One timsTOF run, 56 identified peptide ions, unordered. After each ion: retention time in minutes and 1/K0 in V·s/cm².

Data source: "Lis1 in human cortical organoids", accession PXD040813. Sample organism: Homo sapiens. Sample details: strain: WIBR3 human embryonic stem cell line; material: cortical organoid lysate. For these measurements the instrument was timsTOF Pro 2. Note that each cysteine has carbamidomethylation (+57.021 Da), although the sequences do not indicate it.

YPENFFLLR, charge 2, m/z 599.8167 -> 1/K0 0.883, RT 64.7 min
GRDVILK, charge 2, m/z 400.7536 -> 1/K0 0.756, RT 8.5 min
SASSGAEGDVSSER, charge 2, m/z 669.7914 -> 1/K0 0.912, RT 8.0 min
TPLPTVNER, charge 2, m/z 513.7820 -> 1/K0 0.833, RT 24.3 min
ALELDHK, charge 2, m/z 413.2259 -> 1/K0 0.751, RT 8.2 min
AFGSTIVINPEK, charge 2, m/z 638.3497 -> 1/K0 0.925, RT 45.0 min
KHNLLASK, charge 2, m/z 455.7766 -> 1/K0 0.775, RT 3.6 min
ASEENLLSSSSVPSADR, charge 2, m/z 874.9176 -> 1/K0 1.023, RT 40.3 min
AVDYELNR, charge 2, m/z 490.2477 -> 1/K0 0.798, RT 21.2 min
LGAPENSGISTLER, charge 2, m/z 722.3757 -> 1/K0 0.945, RT 37.8 min
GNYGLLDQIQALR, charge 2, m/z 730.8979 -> 1/K0 0.981, RT 66.1 min
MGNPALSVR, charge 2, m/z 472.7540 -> 1/K0 0.794, RT 24.1 min
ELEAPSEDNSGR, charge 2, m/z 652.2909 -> 1/K0 0.892, RT 15.2 min
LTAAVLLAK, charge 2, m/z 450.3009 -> 1/K0 0.774, RT 42.9 min
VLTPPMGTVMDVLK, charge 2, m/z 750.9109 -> 1/K0 1.007, RT 73.1 min
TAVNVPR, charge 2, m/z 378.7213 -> 1/K0 0.706, RT 12.4 min
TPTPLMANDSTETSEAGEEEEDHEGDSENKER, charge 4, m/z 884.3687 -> 1/K0 0.966, RT 30.2 min
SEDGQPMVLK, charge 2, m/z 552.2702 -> 1/K0 0.852, RT 22.9 min
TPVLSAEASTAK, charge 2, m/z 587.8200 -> 1/K0 0.873, RT 21.5 min
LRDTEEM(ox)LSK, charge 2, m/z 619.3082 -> 1/K0 0.894, RT 9.3 min
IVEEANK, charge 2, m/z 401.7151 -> 1/K0 0.710, RT 3.9 min
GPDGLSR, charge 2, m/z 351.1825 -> 1/K0 0.690, RT 5.8 min
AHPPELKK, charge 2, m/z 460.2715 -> 1/K0 0.796, RT 3.9 min
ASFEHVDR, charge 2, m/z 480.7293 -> 1/K0 0.786, RT 8.2 min
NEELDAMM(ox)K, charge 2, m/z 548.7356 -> 1/K0 0.842, RT 19.4 min
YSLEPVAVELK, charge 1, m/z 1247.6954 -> 1/K0 1.528, RT 54.7 min
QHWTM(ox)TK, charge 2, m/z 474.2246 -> 1/K0 0.792, RT 3.6 min
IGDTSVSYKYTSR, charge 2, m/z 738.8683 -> 1/K0 1.019, RT 21.5 min
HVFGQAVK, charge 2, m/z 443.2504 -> 1/K0 0.759, RT 9.0 min
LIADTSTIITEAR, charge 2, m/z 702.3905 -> 1/K0 0.956, RT 49.7 min
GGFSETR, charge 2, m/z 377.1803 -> 1/K0 0.706, RT 4.8 min
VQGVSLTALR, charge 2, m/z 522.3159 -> 1/K0 0.828, RT 40.8 min
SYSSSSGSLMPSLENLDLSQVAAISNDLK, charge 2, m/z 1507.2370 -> 1/K0 1.381, RT 94.0 min
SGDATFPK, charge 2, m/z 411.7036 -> 1/K0 0.708, RT 11.1 min
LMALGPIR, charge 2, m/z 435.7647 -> 1/K0 0.756, RT 45.1 min
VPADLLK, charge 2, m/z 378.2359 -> 1/K0 0.713, RT 28.0 min
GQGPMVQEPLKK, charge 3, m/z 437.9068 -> 1/K0 0.722, RT 18.2 min
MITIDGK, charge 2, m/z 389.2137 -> 1/K0 0.719, RT 22.7 min
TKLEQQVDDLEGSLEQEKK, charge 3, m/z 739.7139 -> 1/K0 0.935, RT 47.7 min
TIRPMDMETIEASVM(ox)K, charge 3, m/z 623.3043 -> 1/K0 0.863, RT 52.2 min
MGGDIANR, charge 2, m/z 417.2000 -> 1/K0 0.726, RT 8.9 min
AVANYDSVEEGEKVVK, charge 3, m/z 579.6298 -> 1/K0 0.833, RT 31.1 min
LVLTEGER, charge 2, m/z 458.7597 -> 1/K0 0.784, RT 20.9 min
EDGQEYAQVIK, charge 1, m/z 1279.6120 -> 1/K0 1.531, RT 30.8 min
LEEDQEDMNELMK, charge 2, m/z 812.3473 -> 1/K0 0.991, RT 43.4 min
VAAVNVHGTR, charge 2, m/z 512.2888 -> 1/K0 0.832, RT 7.4 min
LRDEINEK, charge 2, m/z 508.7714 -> 1/K0 0.831, RT 7.1 min
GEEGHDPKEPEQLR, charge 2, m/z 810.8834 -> 1/K0 0.952, RT 10.0 min
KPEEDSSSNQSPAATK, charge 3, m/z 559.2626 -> 1/K0 0.756, RT 4.0 min
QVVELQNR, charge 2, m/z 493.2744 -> 1/K0 0.804, RT 15.8 min
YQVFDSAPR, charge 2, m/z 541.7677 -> 1/K0 0.833, RT 30.4 min
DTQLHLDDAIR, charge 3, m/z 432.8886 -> 1/K0 0.726, RT 41.8 min
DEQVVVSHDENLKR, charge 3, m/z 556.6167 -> 1/K0 0.800, RT 16.3 min
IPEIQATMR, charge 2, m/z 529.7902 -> 1/K0 0.822, RT 35.7 min
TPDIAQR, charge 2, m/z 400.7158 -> 1/K0 0.720, RT 9.5 min
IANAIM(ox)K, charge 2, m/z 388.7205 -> 1/K0 0.700, RT 8.4 min